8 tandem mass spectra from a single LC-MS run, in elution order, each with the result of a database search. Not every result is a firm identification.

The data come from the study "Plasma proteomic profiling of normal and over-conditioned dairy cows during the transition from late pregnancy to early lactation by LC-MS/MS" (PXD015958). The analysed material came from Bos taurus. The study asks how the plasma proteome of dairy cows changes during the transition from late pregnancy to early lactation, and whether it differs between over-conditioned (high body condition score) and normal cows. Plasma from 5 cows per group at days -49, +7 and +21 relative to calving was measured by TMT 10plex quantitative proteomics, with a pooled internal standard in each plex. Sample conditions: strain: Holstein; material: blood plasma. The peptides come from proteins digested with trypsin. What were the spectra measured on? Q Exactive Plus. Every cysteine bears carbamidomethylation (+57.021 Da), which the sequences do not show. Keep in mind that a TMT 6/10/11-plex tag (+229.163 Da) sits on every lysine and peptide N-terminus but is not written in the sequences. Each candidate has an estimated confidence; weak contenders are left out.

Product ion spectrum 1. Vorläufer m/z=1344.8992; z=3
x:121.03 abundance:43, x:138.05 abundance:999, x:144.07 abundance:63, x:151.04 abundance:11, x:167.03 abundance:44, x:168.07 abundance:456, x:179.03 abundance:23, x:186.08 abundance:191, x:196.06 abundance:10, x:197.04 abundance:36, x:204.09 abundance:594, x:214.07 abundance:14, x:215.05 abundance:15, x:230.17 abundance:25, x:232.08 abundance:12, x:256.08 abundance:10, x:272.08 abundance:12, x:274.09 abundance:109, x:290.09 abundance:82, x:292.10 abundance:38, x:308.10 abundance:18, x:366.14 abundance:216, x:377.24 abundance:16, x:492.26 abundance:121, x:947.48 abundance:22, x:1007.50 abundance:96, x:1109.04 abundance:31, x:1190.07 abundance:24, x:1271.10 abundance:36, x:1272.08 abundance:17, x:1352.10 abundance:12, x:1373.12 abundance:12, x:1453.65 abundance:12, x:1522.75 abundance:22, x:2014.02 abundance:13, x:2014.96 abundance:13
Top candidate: unidentified
Neutral mass: 4031.676 Da

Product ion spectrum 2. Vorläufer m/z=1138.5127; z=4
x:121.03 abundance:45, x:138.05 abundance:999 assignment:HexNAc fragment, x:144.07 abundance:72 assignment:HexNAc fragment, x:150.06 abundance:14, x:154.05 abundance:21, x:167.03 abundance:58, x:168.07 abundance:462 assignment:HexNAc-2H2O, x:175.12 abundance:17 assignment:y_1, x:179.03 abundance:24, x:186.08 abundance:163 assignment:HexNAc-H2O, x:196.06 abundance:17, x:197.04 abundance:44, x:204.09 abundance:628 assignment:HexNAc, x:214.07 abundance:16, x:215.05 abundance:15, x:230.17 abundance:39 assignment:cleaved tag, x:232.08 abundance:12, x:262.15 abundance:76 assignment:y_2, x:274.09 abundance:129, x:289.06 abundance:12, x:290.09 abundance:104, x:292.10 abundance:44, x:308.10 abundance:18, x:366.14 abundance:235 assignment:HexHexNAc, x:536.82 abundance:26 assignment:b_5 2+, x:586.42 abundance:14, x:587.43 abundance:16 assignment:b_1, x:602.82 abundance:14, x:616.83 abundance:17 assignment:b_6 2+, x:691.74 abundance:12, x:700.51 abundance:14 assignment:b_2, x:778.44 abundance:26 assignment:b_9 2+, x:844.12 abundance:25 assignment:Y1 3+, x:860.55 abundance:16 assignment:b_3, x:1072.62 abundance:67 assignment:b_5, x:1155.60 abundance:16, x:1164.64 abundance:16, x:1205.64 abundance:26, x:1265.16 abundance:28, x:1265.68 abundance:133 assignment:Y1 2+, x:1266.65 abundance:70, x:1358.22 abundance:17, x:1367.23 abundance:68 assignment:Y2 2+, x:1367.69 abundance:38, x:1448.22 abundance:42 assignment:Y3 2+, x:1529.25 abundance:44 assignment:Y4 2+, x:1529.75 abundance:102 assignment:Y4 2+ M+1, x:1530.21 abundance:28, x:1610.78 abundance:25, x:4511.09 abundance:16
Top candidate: KLCPDCPLLAPLNDSR plus an N-glycan near 2223 Da; its composition is open, taking the precursor as the M+1 isotope peak [probable, 90%]
Neutral mass: 4550.022 Da

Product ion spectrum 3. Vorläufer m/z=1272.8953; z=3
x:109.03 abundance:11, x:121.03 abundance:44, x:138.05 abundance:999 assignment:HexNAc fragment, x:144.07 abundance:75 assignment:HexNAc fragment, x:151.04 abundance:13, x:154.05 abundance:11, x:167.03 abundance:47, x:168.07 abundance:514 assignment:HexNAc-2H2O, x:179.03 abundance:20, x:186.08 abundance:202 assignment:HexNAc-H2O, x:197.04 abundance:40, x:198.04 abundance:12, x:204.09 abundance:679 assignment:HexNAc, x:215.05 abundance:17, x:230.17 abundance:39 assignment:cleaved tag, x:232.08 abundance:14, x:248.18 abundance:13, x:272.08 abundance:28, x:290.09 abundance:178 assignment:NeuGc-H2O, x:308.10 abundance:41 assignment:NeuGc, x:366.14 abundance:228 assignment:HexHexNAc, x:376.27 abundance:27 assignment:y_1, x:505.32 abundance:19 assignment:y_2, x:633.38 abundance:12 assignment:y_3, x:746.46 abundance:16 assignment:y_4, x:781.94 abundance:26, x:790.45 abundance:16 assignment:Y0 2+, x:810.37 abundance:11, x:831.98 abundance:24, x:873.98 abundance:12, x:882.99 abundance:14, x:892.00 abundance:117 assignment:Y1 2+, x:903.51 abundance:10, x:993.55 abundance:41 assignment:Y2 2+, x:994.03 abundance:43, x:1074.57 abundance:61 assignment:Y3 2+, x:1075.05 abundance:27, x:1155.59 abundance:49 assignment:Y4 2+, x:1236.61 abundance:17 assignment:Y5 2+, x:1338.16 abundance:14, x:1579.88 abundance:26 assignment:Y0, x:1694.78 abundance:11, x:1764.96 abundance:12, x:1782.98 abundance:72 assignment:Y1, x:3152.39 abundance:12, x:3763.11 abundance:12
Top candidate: FN[Glycan:HexNAc4Hex5NeuGc2]LTEIQEK [probable, 90%]
Formula: C150[13C]8H256N20[15N]2O84 | Backbone bonds with an ion: 4 of 8 | Neutral mass: 3815.664 Da | Residues whose order the peaks leave open: F1-E5

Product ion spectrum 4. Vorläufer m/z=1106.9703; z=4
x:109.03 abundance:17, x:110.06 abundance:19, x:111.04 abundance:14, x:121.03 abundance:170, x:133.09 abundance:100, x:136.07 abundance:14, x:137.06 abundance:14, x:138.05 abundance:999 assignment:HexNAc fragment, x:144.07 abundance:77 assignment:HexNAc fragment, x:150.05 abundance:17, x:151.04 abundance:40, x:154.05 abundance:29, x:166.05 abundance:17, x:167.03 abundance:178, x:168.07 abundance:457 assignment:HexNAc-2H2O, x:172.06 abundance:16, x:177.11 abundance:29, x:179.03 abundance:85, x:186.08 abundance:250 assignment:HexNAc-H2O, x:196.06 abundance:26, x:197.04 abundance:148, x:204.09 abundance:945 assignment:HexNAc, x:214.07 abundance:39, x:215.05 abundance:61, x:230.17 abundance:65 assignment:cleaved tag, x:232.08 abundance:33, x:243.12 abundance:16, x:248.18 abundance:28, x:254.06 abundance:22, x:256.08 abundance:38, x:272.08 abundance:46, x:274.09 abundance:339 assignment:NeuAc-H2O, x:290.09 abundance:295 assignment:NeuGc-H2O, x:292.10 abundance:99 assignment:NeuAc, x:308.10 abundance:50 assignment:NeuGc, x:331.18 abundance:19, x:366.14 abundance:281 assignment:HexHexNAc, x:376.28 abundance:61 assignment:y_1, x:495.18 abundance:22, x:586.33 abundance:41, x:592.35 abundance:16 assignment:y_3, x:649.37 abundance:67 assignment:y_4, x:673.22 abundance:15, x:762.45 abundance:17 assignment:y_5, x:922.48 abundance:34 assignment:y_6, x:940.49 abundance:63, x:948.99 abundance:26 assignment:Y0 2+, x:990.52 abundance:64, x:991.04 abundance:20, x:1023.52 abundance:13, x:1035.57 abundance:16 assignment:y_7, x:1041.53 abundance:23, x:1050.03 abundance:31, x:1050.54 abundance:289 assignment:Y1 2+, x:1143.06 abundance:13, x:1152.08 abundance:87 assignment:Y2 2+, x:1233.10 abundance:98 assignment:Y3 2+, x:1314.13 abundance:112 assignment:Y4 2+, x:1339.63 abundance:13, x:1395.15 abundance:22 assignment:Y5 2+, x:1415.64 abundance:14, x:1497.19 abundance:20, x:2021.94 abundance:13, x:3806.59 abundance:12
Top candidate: N[Glycan:HexNAc4Hex5NeuAc1NeuGc2]SSLCALCIGSEK [probable, 90%]
Formula: C168[13C]8H292N26[15N]2O97S2 | Backbone bonds with an ion: 6 of 12 | Taxon: Bos taurus | Neutral mass: 4423.852 Da | Residues whose order the peaks leave open: N1-A6, S11-E12

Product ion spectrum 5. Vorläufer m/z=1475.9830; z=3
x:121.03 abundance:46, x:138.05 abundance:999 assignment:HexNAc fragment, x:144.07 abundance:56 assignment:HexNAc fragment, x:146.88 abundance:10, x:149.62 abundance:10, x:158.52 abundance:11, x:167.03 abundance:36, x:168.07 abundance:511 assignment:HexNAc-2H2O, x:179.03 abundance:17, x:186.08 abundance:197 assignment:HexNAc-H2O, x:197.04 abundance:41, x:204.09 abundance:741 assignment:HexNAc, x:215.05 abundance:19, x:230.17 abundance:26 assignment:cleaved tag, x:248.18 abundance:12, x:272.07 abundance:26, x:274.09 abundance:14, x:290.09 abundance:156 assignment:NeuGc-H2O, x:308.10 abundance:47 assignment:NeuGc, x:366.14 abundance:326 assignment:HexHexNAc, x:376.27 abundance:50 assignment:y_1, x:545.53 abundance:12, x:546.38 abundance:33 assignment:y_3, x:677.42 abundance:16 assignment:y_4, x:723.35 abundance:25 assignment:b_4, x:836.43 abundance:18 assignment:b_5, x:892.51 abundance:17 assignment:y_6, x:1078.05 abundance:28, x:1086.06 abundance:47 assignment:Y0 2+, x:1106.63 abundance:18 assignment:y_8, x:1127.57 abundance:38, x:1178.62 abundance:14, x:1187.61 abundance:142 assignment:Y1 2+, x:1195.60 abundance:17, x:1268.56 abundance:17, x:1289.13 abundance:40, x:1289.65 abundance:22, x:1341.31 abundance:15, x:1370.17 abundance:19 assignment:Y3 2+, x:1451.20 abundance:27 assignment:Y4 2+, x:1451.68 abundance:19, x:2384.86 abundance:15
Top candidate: SNYELN[Glycan:HexNAc4Hex7NeuGc1]DTLSQMGIK at M+1 [probable, 90%]
Formula: C173[13C]8H296N26[15N]2O95S | Backbone bonds with an ion: 7 of 14 | Neutral mass: 4424.927 Da (M+1 peak) | Residues whose order the peaks leave open: S1-E4, N6-D7, T8-L9, S10-Q11, G13-I14

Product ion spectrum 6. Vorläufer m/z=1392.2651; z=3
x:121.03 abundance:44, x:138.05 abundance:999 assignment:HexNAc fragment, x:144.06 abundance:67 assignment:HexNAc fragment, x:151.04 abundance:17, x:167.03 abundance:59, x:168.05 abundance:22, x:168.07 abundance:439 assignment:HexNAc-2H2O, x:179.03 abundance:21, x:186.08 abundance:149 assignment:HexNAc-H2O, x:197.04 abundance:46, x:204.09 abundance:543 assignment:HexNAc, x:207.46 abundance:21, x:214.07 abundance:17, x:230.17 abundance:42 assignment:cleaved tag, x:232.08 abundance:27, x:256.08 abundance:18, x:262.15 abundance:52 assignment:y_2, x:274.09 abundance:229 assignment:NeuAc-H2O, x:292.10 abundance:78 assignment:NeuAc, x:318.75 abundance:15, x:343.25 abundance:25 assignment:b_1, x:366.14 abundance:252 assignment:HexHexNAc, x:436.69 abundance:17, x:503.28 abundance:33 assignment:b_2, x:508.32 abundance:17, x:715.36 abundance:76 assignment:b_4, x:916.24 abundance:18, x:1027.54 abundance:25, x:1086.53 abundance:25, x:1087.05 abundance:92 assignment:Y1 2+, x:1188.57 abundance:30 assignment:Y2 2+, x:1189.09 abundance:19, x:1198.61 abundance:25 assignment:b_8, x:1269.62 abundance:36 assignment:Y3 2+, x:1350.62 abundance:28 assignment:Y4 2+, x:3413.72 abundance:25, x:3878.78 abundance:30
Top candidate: LCPDCPLLAPLN[Glycan:HexNAc4Hex5NeuAc2]DSR [probable, 90%]
Formula: C165[13C]4H277N28[15N]O87S2 | Backbone bonds with an ion: 5 of 14 | Taxon: Bos taurus | Neutral mass: 4173.773 Da | Residues whose order the peaks leave open: P3-D4, C5-L8, A9-D13, S14-R15

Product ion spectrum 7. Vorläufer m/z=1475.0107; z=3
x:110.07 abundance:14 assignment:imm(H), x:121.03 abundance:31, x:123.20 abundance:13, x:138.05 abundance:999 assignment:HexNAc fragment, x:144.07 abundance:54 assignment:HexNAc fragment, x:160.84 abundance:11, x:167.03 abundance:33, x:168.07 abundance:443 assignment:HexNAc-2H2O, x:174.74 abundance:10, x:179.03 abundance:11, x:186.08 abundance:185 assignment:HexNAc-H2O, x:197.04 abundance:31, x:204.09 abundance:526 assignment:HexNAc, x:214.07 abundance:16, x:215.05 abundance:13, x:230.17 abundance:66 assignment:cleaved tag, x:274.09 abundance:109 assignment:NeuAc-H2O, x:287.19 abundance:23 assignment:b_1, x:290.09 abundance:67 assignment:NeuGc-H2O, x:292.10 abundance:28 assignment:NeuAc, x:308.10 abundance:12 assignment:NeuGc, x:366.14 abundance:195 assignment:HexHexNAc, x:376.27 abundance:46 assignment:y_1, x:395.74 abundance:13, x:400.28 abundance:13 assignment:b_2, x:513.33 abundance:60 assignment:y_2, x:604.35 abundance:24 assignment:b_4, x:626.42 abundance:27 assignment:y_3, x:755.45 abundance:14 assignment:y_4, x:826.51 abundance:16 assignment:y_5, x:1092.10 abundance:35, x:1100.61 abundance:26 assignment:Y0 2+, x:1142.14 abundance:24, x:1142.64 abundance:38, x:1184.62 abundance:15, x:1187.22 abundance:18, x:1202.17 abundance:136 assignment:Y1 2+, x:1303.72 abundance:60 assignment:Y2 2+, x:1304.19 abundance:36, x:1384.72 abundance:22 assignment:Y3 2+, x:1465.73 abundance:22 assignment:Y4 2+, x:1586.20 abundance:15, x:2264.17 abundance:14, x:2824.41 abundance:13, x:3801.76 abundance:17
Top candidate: GLGFN[Glycan:HexNAc4Hex5NeuAc1NeuGc1]LTELAEAEIHK at M+2 [probable, 90%]
Formula: C178[13C]8H300N28[15N]2O91 | Backbone bonds with an ion: 8 of 15 | Taxon: Bos taurus | Neutral mass: 4422.010 Da (M+2 peak) | Residues whose order the peaks leave open: G3-F4, N5-E11

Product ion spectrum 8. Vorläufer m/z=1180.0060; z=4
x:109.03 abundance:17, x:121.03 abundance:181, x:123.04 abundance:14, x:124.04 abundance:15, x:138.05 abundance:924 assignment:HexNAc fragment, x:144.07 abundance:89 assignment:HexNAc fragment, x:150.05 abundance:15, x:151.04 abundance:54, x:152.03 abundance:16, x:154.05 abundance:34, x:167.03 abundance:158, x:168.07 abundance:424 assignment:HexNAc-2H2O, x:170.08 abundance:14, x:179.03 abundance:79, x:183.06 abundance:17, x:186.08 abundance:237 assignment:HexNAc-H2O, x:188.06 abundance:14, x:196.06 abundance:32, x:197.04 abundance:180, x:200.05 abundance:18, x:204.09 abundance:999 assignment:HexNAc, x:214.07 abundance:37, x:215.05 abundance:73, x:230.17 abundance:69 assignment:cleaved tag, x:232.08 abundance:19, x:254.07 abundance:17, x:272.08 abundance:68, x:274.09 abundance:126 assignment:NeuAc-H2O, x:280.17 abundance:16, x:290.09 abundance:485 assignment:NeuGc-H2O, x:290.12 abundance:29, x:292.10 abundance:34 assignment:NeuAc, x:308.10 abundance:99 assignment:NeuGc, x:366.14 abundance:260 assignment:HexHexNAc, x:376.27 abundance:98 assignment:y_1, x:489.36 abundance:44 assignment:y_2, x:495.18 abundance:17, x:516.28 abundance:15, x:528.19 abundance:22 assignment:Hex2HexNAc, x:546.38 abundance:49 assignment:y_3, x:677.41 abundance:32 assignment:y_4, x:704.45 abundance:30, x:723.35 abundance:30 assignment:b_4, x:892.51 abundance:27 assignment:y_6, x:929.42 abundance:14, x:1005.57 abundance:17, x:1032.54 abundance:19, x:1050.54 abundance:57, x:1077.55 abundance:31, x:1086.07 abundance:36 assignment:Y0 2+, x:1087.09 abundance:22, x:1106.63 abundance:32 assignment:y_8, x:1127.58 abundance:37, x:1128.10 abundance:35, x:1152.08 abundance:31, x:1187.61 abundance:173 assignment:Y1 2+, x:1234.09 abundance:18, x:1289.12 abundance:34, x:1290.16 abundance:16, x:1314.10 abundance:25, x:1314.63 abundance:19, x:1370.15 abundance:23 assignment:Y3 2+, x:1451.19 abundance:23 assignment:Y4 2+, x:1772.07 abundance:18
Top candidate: SNYELN[Glycan:HexNAc4Hex7NeuAc1NeuGc1]DTLSQMGIK at M+1 [probable, 90%]
Formula: C184[13C]8H313N27[15N]2O103S | Backbone bonds with an ion: 7 of 14 | Neutral mass: 4715.995 Da (M+1 peak) | Residues whose order the peaks leave open: S1-E4, L5-D7, T8-L9, S10-Q11